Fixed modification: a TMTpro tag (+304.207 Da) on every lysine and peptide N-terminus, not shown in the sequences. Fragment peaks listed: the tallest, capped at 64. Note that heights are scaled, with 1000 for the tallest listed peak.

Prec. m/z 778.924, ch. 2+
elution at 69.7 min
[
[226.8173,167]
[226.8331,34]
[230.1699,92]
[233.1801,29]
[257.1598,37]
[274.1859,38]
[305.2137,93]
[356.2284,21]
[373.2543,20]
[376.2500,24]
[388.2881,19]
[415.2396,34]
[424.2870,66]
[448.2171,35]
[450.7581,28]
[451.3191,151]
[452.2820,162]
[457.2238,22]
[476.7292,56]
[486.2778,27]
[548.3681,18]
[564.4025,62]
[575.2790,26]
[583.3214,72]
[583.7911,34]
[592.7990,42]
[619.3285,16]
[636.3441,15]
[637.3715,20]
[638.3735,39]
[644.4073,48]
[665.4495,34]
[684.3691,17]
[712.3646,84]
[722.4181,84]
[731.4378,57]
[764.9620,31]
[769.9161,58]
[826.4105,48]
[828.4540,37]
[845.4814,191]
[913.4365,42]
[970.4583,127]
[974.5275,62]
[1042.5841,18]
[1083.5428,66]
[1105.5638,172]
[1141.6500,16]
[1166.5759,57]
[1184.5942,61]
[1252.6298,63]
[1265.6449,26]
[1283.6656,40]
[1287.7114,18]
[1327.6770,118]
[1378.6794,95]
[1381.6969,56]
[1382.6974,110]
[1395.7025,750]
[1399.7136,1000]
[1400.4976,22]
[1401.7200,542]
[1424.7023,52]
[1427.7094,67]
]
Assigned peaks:
ion	m/z
y2 +VR	274.1859
y3 +V	373.2543
y6 +GLT	644.4073
y7 +S	731.4378
y8 +N	845.4814
y9 +E	974.5275
y10 +M	1105.5638
b1 +F	452.2820
b2 +M	583.3214
b3 +E	712.3646
b4 +N	826.4105
b5 +S	913.4365
b6 +G	970.4583
b7 +L	1083.5428
b8 +T	1184.5942
b9 +V	1283.6656
y2-NH3	257.1598
y3-NH3	356.2284
y8-NH3	828.4540
b8-H2O	1166.5759
b9-H2O	1265.6449
a1	424.2870
a3	684.3691
parent-H2O(2+)	769.9161
intact tag	305.2137
Best candidate: FMENSGLTVVR
Probability: 99%
PTMs: only the fixed ones
Molecular formula: C62[13C]7H114N16[15N]2O20S
Calculated monoisotopic mass: 1555.8353 Da
Matched intensity: 30%
Bond coverage: 9 of 10
Source protein: Ribosomal protein L11 methyltransferase (prmA, Q6MI97)
Location: 275-285
Species: Bdellovibrio bacteriovorus
Order not fixed by the main ion series: V10-R11

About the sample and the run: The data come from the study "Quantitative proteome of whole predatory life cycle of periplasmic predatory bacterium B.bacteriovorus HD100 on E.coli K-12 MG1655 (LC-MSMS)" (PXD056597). The sample material stems from Bdellovibrio bacteriovorus HD100. Experimental condition: strain: HD100 and K-12 MG1655; material: cell pellet; genotype: wild type; medium: Ca/HEPES buffer. The sample was digested using trypsin. Data were collected on Orbitrap Fusion Lumos.